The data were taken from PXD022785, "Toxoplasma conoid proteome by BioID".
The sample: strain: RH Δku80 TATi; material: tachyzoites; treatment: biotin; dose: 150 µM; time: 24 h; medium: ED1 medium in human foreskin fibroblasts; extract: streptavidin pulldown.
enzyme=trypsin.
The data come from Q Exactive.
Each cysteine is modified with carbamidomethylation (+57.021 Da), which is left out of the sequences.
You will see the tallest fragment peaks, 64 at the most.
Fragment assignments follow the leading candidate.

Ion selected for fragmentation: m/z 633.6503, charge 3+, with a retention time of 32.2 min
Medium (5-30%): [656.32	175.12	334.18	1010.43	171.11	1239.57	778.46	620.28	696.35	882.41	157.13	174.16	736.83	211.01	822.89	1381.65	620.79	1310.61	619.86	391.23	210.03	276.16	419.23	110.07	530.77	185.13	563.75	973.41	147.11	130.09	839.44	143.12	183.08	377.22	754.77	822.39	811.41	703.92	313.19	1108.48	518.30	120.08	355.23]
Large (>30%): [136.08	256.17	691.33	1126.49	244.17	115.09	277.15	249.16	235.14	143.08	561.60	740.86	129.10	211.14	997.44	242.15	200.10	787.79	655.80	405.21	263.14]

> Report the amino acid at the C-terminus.
The residue is lysine (K).

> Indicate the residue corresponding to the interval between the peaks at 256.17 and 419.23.
The residue mass of tyrosine (Y) is 163.06, which matches the gap of 163.06.

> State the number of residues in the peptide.
Length: 17 residues.

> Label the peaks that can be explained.
115.09 -> a(2); 129.10 -> y(1)-H2O; 130.09 -> y(1)-NH3; 136.08 -> immonium Y; 143.08 -> b(2); 143.12 -> int. VA-CO; 147.11 -> y(1); 157.13 -> int. AL-CO; 171.11 -> int. VA; 185.13 -> int. AL; 235.14 -> int. YV-CO; 242.15 -> int. VAA; 249.16 -> int. LY-CO; 256.17 -> b(3); 263.14 -> int. YV; 276.16 -> y(2); 277.15 -> int. LY; 334.18 -> int. YVA; 355.23 -> int. VAAI; 391.23 -> a(4); 405.21 -> int. YVAA; 419.23 -> b(4); 518.30 -> b(5); 563.75 -> y(9)++; 655.80 -> y(11)++; 691.33 -> y(12)++; 696.35 -> y(5); 740.86 -> y(13)++; 822.39 -> y(14)++; 822.89 -> y(14)++ isotope; 882.41 -> y(7); 997.44 -> y(8); 1108.48 -> y(9)-H2O; 1126.49 -> y(9); 1239.57 -> y(10); 1310.61 -> y(11); 1381.65 -> y(12)

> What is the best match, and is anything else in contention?
AALYVAAIEDADYKEEK
Confidence in the match: firm, 99%

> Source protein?
Arginine N-methyltransferase 1 (BN1205_070430, B9QLS1), residues 215 to 231.

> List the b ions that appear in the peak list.
b2, b3, b4 and b5.

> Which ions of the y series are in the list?
y1, y2, y5, y7, y8, y9, y10, y11, y12, y13 and y14.

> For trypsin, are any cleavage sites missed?
Total missed: 1 (after K14).